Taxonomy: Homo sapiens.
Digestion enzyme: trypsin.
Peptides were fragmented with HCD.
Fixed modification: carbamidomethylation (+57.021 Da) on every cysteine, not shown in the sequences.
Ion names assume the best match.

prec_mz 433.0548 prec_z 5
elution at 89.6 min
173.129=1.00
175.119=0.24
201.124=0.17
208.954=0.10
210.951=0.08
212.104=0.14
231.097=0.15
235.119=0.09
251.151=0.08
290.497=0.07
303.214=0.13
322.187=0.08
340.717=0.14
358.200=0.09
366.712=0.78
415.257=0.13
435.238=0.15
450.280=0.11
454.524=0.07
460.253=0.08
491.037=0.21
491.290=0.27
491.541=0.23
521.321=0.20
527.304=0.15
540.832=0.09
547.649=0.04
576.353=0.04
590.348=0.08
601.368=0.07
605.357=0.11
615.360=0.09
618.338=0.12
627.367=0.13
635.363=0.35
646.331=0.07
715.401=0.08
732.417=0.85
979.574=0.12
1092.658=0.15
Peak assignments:
175.12	y1
303.21	y2
450.28	y3
521.32	y4
635.36	y5
732.42	y6
366.71	y6++
435.24	y7++
290.50	y7+++
527.30	y9++
627.37	y11++
605.36	y15+++
201.12	b2
590.35	b10++
547.65	b14+++
618.34	y5-NH3
358.20	y6-NH3++
615.36	b5-NH3
173.13	a2
212.10	internal PN
235.12	internal HP
251.15	internal LH
322.19	internal ALH
Likeliest peptide: SLFKRLYSLALHPNAFKR (confidence 99%)
Formula: C102H161N29O23
Calculated mass: 2160.2320 Da
Precursor error: +2.6 ppm
Explained intensity: 72%
Backbone bonds with an ion: 12 of 17
Source protein: DNA-dependent protein kinase catalytic subunit (PRKDC, P78527)
Position in protein: 1058-1075
Species: Homo sapiens
Precursor neutral mass: 2160.238 Da
Residues whose order the peaks leave open: S1-L2, K4-Y7, S8-L9